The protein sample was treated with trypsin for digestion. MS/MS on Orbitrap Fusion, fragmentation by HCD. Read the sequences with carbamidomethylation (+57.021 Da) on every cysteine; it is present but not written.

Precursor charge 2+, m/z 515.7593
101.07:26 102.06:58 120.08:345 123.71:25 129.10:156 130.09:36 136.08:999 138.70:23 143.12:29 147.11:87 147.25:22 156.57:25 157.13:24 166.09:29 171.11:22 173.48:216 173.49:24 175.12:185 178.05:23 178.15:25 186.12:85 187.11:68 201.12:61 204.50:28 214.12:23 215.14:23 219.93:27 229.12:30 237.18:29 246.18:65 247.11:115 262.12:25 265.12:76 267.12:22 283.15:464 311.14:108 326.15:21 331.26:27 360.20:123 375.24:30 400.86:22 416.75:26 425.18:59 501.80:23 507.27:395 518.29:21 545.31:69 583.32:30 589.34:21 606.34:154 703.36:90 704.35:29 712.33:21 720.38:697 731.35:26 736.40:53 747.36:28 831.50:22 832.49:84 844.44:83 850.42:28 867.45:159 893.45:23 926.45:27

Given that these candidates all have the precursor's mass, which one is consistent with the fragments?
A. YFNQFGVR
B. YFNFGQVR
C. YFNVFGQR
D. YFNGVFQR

Choose C, YFNVFGQR. b and y ions matched: 6 for A, 6 for B, 8 for C and 6 for D.

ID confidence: near certain, 99%
Peak identities:
  136.08 imm Y
  720.38 y6
  283.15 a2
  507.27 y4
  120.08 imm F
  175.12 y1
  867.45 y7
  606.34 y5
  360.20 y3
  311.14 b2
  703.36 y6-17
  186.12 int. NV-28
  425.18 b3
  850.42 y7-17
  101.07 imm Q
  262.12 int. FN
  214.12 int. NV